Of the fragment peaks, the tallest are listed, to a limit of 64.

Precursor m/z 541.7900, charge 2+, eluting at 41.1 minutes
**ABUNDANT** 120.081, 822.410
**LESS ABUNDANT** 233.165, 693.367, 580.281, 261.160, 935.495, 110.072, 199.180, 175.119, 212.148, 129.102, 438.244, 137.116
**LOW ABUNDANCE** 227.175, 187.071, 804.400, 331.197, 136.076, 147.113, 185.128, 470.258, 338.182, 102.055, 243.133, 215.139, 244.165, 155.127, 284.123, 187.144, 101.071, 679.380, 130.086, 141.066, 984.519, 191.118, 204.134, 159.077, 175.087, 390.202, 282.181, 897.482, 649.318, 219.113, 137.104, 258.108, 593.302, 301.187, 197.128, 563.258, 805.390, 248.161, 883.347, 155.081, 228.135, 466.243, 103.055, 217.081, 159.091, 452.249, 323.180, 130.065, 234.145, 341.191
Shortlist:
* FLELNQYR (probable, 90%)
Mods: none
Elemental formula: C50H75N13O14
Bonds covered: 7 of 7
Protein: Zinc finger protein 445 (ZNF445, P59923)
Position in protein: 568-575
Organism: Homo sapiens
Order taken from the database: none
Ion assignments: {"imm(F)": 120.081, "y_6": 822.410, "a_2": 233.165, "y_5": 693.367, "y_4": 580.281, "b_2": 261.160, "y_7": 935.495, "y_1": 175.119, "y_6-18": 804.400, "imm(Y)": 136.076, "internal LELN": 470.258, "y_2": 338.182, "imm(E)": 102.055, "internal LE": 243.133, "internal LE-28": 215.139, "imm(Q)": 101.071, "b_3": 390.202, "y_4-17": 563.258, "y_6-17": 805.390, "internal LN": 228.135, "y_3": 466.243}

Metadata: Biological source: Homo sapiens. Recorded for this sample: strain: HEK293; material: cells; extract: total proteome; method: SILAC labelling; fraction: 03. Cleaved with trypsin. Acquired with HCD fragmentation.